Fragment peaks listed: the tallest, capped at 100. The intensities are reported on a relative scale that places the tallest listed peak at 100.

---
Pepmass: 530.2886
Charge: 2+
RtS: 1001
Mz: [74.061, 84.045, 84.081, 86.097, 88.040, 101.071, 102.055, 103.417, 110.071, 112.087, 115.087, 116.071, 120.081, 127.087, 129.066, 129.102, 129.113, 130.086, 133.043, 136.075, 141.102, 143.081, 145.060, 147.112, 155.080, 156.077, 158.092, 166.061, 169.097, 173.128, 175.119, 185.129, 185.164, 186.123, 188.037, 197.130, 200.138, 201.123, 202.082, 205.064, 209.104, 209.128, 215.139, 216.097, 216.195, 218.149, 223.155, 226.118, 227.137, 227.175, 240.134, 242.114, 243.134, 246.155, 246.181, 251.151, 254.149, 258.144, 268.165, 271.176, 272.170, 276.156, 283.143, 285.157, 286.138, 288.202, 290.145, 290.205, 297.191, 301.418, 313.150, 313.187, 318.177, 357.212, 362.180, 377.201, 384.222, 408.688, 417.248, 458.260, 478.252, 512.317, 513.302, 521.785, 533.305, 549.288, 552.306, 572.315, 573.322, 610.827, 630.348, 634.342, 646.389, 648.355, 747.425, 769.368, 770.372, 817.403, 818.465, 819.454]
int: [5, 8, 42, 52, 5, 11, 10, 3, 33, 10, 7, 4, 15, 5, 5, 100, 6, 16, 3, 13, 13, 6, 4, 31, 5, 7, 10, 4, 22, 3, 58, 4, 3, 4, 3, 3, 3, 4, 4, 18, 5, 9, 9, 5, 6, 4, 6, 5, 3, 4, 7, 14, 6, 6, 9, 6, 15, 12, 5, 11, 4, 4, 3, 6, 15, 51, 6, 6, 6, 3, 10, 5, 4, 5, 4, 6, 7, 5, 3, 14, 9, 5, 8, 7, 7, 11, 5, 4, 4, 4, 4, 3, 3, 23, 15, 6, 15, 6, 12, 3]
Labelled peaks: y1 +K (147.112), y2 +E (276.156), y3 +T (377.201), y4 +T (478.252), y5 +A (549.288), y6 +V (648.355), y7 +V (747.425), y8 +A (818.465), y9²⁺ +P (458.260), b2 +SG (145.060), b3 +P (242.114), b4 +A (313.150), y1-H2O (129.102), y1-NH3 (130.086), y2-H2O (258.144), y6-H2O (630.348), a4 (285.157), Imm-T (74.061), Imm-E-H2O (84.045), Imm-K-NH3 (84.081), Imm-E (102.055)
Likeliest peptide: SGPAVVATTEK (high)
Precursor mass error: +1.8 ppm; Share of listed intensity explained: 34%; Cleavages seen: 9 of 10; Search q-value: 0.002; Observed mass: 1058.563 Da; Peptide ends: one end was not made by the enzyme; Residues the ladder does not order: S1-G2

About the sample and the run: Source species: Rattus norvegicus. Sample conditions: material: cardiac mitochondria; treatment: ex vivo ischemia-reperfusion; medium: hyperglycemic Krebs-Henseleit buffer. The sample was digested using trypsin. Run on Q Exactive HF.